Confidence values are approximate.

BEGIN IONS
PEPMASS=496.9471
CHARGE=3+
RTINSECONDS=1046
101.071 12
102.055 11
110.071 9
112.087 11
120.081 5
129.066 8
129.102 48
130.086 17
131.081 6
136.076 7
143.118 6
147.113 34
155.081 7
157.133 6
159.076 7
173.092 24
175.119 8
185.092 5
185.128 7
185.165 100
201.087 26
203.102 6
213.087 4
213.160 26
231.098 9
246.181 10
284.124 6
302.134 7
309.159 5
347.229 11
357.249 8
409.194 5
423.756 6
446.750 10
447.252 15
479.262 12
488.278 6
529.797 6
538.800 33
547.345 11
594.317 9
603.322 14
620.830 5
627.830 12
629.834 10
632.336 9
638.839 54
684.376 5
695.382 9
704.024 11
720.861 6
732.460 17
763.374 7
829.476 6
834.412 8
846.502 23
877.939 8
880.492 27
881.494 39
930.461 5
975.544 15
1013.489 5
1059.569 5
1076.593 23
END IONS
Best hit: VIAETENGKTVTVK
ID confidence: 99%
Mass error: -0.0 ppm | Cleavages seen: 11 of 13 | Order taken from the database: G8-K9, T10-V11
Ion assignments:
185.17  a2
638.84  y12(2+)
129.10  y1-H2O
147.11  y1
538.80  y10(2+)
201.09  int(AE)
213.16  b2
173.09  int(AE-CO)
846.50  y8
1076.59  y10
130.09  y1-NH3
732.46  y7
975.54  y9
603.32  y11(2+)
347.23  y3
102.06  Imm-E
547.35  y5
629.83  y12-H2O(2+)
246.18  y2
594.32  y11-H2O(2+)
231.10  int(ET)
695.38  y13(2+)
302.13  int(AET)
185.13  int(IA)
829.48  y8-NH3
157.13  int(IA-CO)
203.10  int(ET-CO)
488.28  y9(2+)
529.80  y10-H2O(2+)
284.12  int(AET-H2O)
423.76  y8(2+)
1059.57  y10-NH3
213.09  int(ET-H2O)

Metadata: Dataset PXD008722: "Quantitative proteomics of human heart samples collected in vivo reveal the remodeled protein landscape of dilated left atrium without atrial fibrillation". Sampled organism(s): Homo sapiens. Recorded for this sample: material: right atrium biopsy; clinical group: mitral valve regurgitation; fraction: 1. Protein cleavage by trypsin. The measurements used Q Exactive as the mass spectrometer and HCD for fragmentation.